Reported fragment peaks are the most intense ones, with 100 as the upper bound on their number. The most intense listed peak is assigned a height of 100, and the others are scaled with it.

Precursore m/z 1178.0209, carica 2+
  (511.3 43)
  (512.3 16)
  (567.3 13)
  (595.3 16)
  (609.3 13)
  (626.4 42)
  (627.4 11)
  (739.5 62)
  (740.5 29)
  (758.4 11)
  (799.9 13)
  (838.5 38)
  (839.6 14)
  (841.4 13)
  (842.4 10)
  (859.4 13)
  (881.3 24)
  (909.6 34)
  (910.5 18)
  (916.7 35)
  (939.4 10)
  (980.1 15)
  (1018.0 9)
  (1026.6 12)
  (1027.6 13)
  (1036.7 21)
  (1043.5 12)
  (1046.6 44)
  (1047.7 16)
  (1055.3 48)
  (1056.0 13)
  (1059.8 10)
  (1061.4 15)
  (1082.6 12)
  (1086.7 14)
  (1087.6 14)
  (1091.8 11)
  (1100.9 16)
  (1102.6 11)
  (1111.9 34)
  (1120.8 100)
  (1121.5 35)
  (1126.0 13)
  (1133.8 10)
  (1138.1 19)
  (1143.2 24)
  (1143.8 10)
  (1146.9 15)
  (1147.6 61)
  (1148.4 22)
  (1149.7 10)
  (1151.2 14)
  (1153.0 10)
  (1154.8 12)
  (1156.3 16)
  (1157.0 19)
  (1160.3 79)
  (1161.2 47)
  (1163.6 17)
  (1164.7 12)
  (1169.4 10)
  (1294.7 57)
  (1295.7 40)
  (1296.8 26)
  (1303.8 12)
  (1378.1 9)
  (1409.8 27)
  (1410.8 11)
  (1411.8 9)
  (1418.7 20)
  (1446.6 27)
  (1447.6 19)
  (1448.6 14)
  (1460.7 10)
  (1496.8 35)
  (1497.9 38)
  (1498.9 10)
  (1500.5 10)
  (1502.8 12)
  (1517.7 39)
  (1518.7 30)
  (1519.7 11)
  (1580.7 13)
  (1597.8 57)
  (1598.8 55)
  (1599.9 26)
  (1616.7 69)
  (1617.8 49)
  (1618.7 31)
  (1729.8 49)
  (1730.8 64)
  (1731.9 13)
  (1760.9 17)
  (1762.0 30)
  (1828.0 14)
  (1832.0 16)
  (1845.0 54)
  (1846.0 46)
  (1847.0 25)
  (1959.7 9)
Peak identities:
- y4, 511.3
- y5 +D, 626.4
- y6 +I, 739.5
- y7 +V, 838.5
- y8 +A, 909.6
- y9 +H, 1046.6
- y10 +T, 1147.6
- y11 +F, 1294.7
- y12 +D, 1409.8
- y13 +S, 1496.8
- y14 +T, 1597.8
- y15 +Y, 1760.9
- y16 +A, 1832.0
- y16(2+), 916.7
- y18(2+) +GY, 1026.6
- y19(2+) +G, 1055.3
- y20(2+) +M, 1120.8
- b6, 595.3
- b7 +Y, 758.4
- b8 +T, 859.4
- b10 +SD, 1061.4
- b13 +FTH, 1446.6
- b14 +A, 1517.7
- b15 +V, 1616.7
- b16 +I, 1729.8
- b17 +D, 1845.0
- b18(2+) +N, 980.1
- b19(2+) +L, 1036.7
- y5-17, 609.3
- b8-18, 841.4
- b10-18, 1043.5
- a6, 567.3
- p-18(2+), 1169.4
- y4 iso1, 512.3
- y5 iso1, 627.4
- y6 iso1, 740.5
- y7 iso1, 839.6
- y8 iso1, 910.5
- y9 iso1, 1047.7
- y10 iso1, 1148.4
- y11 iso1, 1295.7
- y12 iso1, 1410.8
- b13 iso1, 1447.6
- y13 iso1, 1497.9
- b14 iso1, 1518.7
- y14 iso1, 1598.8
- b15 iso1, 1617.8
- b16 iso1, 1730.8
- b17 iso1, 1846.0
Suggested sequence: DMGGYAYTSDFTHAVIDNLQH
Probability: 0.99
Mods: none
Elemental formula: C103H147N27O35S
Theoretical neutral mass: 2354.0274 Da
Share of listed intensity explained: 64%
Cleavages seen: 18 of 20
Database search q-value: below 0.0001
Stretches of unproven order: G4-Y5, Q20-H21

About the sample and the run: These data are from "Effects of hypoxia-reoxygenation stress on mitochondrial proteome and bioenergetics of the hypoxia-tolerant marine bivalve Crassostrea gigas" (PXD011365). The sample originates from Magallana gigas. The sample: material: gill mitochondria; extract: phosphoprotein-enriched mitochondrial proteins. Peptides were produced with trypsin as the protease. Low-resolution MS/MS; allow 0.5 m/z on fragment masses.